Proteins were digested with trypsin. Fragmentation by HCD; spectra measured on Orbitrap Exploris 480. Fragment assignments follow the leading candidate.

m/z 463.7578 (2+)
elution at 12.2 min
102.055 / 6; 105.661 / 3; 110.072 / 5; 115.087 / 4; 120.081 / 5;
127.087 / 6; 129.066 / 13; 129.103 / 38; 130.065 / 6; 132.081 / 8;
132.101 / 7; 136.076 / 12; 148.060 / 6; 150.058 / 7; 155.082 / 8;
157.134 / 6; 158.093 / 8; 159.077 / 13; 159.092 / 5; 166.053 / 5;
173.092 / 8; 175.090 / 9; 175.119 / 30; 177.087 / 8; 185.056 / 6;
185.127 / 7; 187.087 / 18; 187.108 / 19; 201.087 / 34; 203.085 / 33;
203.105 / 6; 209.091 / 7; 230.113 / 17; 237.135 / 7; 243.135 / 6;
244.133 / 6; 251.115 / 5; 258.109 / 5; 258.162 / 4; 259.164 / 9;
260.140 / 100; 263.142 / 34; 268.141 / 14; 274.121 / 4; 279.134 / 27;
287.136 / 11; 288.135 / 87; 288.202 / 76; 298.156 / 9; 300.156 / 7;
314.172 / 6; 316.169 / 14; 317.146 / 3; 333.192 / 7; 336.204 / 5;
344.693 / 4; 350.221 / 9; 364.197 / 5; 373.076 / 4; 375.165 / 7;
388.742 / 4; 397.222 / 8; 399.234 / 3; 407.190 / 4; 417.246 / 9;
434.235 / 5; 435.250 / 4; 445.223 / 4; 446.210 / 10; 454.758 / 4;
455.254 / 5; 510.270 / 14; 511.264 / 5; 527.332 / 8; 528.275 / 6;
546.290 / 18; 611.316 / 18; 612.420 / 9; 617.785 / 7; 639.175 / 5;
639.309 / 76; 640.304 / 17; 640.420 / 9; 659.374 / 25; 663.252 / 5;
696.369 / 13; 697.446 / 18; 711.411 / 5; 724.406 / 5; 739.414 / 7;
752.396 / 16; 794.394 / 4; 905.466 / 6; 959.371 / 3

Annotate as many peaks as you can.
175.119 [y1]; 288.202 [y2]; 417.246 [y3]; 546.290 [y4]; 659.374 [y5]; 268.141 [b2]; 510.270 [b4]; 639.309 [b5]; 752.396 [b6]; 158.093 [y1-NH3]; 399.234 [y3-H2O]; 528.275 [y4-H2O]; 251.115 [b2-NH3]; 364.197 [b3-NH3]; 611.316 [a5]; 724.406 [a6]; 102.055 [Imm-E]

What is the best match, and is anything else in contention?
(-17.03)-QRIEELR
Confidence: 85%

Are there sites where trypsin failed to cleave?
Missed sites: 1, after R2.

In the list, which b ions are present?
b2, b4, b5 and b6.